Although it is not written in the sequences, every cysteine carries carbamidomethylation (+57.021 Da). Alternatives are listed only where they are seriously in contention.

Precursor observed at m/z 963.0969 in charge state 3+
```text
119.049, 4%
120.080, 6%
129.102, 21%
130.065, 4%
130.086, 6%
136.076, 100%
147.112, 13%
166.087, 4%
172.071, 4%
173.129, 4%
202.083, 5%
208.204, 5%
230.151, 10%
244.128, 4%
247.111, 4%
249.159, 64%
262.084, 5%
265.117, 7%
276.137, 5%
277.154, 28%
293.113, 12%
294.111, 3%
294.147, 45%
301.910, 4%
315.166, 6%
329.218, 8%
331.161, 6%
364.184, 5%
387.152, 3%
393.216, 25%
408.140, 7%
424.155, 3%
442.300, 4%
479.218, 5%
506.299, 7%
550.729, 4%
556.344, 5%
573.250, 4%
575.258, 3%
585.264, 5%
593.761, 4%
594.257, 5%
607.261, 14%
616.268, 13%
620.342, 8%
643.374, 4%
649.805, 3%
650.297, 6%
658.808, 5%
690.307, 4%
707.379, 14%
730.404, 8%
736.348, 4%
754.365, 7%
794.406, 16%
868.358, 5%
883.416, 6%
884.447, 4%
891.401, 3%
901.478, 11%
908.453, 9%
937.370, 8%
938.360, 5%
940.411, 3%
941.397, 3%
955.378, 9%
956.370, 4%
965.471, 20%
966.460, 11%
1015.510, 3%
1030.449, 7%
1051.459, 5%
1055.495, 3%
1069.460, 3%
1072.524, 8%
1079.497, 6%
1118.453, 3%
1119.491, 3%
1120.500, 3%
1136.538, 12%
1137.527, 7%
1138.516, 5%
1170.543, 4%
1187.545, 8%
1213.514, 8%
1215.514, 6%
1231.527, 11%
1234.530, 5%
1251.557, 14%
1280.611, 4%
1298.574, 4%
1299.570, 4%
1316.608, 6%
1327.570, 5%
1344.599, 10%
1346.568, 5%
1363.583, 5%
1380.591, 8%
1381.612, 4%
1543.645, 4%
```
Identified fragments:
y1: 147.112
y2: 294.147
y3: 393.216
y4: 506.299
y5: 620.342
y6: 707.379
y7: 794.406
y8: 908.453
y9: 965.471
y10: 1079.497
y11: 1136.538
y12: 1251.557
y13: 1380.591
y14: 1543.645
b2: 277.154
b3: 364.184
b4: 479.218
b6: 754.365
b7: 883.416
b8: 1030.449
b10: 1231.527
b10^2+: 616.268
b11: 1344.599
y1-H2O: 129.102
y1-NH3: 130.086
y2-CH4SO: 230.151
y2-H2O: 276.137
y3-CH4SO: 329.218
y4-CH4SO: 442.300
y5-CH4SO: 556.344
y6-CH4SO: 643.374
y7-CH4SO: 730.404
y9-CH4SO: 901.478
y10-CH4SO: 1015.510
y11-NH3: 1119.491
y12-NH3: 1234.530
y13-NH3: 1363.583
b8-CH4SO: 966.460
b10-H2O: 1213.514
b10-H2O^2+: 607.261
b11-CH4SO: 1280.611
b11-NH3: 1327.570
a2: 249.159
a11: 1316.608
internal-GN: 172.071
internal-NS: 202.083
internal-DK: 244.128
internal-VM[Oxidation]: 247.111
internal-M[Oxidation]N: 262.084
internal-YE-CO: 265.117
internal-YE: 293.113
internal-NSL: 315.166
internal-SDK: 331.161
internal-YED: 408.140
internal-FEM[Oxidation]: 424.155
F immonium: 120.080
Y immonium: 136.076
y11-NH3 iso1: 1120.500
Best candidate: LYSDKFEM[Oxidation]NSLYEDGNGNSSNLVM[Oxidation]K 99%
Modifications: oxidation on M8 and oxidation on M24; Calculated monoisotopic mass: 2886.2688 Da; Error: +0.0 ppm; Backbone bonds with an ion: 21 of 24; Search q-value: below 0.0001

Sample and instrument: Cleaved with trypsin. Acquisition: HCD on Q Exactive.